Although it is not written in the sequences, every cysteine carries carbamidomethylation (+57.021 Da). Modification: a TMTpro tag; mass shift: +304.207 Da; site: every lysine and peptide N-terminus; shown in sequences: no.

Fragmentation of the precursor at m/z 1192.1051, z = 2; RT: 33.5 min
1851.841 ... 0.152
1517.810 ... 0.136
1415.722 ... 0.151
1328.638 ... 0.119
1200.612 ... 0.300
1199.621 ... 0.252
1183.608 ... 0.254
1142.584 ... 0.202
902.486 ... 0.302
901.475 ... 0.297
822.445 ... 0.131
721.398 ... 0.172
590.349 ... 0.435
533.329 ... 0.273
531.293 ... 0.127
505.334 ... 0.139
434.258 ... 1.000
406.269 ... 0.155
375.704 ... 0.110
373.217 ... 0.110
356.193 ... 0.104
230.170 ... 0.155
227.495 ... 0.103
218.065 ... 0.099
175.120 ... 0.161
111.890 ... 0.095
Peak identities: 175.120 [y1 +R], 373.217 [y3 +PT], 531.293 [y5 +AS], 901.475 [y9], 1142.584 [y12 +PGS], 1199.621 [y13 +G], 434.258 [b1 +E], 533.329 [b2 +V], 590.349 [b3 +G], 721.398 [b4 +M], 822.445 [b5 +T], 356.193 [y3-17], 406.269 [a1], 505.334 [a2], 1183.608 [precursor-17^2], 902.486 [y9 isotope]
Top hit: EVGMTFSQGPGSPATTASPTR, very high, 99%
Elemental formula: C95[13C]7H164N26[15N]2O35S
Error: +6.1 ppm
Backbone bonds with an ion: 11 of 20
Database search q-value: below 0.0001
Source protein: Protein bassoon (Bsn, O88737)
Protein's organism: Mus musculus
Observed mass: 2382.196 Da

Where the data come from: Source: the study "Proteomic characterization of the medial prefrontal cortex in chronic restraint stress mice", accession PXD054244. Origin (species): Mus musculus. Conditions of this sample: material: medial prefrontal cortex. Protease used: trypsin. For these measurements the instrument was Orbitrap Fusion Lumos.